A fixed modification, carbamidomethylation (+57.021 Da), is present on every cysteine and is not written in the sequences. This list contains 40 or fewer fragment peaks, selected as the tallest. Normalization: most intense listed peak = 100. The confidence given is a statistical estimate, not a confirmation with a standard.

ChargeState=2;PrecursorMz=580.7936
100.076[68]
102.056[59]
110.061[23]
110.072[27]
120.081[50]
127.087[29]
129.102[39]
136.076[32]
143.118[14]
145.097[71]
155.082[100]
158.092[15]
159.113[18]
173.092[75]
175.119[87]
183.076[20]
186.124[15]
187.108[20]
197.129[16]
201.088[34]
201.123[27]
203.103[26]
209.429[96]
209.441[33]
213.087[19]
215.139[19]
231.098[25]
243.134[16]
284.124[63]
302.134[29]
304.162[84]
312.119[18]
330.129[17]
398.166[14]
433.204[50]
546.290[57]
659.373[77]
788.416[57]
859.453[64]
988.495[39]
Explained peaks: y1 +R = 175.119, y2 +E = 304.162, y3 +E = 433.204, y4 +I = 546.290, y5 +L = 659.373, y6 +E = 788.416, y7 +A = 859.453, y8 +E = 988.495, b2 +AT = 173.092, b3 +E = 302.134, y1-NH3 = 158.092, b2-H2O = 155.082, b3-H2O = 284.124, a2 = 145.097, int(EA-H2O) = 183.076, int(EA) = 201.088, int(TE-CO) = 203.103, int(TE-H2O) = 213.087, int(EL-CO) = 215.139, int(TE) = 231.098, int(EL) = 243.134, int(EAE-H2O) = 312.119, int(EAE) = 330.129, imm E = 102.056
Potential peptides:
1. ATEAELIEER (confidence 99%)
Error: +0.5 ppm | Matched intensity: 68% | Cleavages seen: 8 of 9 | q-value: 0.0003

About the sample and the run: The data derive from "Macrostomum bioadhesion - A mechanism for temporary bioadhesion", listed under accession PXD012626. Species of origin: Macrostomum lignano. Protein digestion was performed with trypsin. The measurements used Q Exactive as the mass spectrometer and HCD for fragmentation.